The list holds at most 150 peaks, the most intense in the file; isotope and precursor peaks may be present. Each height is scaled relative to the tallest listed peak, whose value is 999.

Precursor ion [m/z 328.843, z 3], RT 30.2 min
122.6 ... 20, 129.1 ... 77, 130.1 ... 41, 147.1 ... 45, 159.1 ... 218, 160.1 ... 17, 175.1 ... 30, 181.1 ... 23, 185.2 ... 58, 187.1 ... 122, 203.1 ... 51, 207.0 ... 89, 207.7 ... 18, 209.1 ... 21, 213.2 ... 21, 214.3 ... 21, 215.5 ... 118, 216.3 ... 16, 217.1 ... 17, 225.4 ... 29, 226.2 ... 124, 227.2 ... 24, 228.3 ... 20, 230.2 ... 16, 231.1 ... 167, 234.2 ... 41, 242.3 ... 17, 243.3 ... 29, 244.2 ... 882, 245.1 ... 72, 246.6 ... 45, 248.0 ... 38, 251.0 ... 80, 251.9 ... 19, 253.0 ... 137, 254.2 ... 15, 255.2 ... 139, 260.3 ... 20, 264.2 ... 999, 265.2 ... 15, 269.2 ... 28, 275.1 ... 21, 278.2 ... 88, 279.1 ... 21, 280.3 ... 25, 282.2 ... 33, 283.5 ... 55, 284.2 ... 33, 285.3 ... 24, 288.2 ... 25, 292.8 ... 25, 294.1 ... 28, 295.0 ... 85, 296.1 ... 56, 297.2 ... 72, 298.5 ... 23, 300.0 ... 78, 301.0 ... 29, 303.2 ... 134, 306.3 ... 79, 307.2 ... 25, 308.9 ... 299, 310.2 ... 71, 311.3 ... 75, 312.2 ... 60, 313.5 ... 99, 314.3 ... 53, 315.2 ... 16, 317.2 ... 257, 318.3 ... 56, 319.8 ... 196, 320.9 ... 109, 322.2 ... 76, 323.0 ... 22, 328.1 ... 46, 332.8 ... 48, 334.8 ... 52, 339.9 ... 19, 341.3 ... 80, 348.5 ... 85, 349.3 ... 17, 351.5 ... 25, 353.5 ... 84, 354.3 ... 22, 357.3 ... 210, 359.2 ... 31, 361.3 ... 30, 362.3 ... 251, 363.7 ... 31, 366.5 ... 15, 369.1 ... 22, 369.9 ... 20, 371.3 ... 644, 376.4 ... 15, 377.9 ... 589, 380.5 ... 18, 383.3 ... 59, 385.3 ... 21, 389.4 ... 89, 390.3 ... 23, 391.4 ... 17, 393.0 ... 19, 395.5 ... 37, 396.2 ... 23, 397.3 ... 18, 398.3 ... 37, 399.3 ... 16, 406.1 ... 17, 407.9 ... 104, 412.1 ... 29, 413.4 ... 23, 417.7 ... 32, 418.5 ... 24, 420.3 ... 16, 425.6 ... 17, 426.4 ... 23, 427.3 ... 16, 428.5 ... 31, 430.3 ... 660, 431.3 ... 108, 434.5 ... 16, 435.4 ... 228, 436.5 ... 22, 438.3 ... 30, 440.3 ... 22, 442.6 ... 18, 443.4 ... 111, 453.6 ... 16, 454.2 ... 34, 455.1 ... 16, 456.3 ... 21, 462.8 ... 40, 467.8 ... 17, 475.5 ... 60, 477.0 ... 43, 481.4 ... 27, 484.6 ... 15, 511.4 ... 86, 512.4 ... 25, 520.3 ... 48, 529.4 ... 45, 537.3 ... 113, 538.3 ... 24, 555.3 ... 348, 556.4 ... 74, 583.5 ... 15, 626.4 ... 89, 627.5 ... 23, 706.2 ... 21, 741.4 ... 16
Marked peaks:
244.2,y2
430.3,y3
371.3,b6 2+
377.9,y6 2+
555.3,b5
362.3,b6-H2O 2+
435.4,y7 2+
159.1,imm. W
231.1,b2
226.2,y2-H2O
537.3,b5-H2O
431.3,y3 isotope
626.4,y5
278.2,b5 2+
556.4,b5 isotope
529.4,y4
147.1,y1
359.2,b3
538.3,b5-H2O isotope
627.5,y5 isotope
456.3,b4
What it could be:
1) DDKPVWPK, secure, 99%
Chemical formula: C46H69N11O13 | Calculated monoisotopic mass: 983.5076 Da | Matched intensity: 40% | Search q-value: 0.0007 | From protein: Methionyl-tRNA synthetase (SAMN02745229_03017, A0A1M6AS48) | Protein positions: 8-15 | Species: Butyrivibrio fibrisolvens | Observed mass: 983.507 Da

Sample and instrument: Conditions of this sample: medium: YCFA medium. Protein cleavage by trypsin. Fragmentation: CID. The fragment scans are low resolution (about ±0.5 m/z).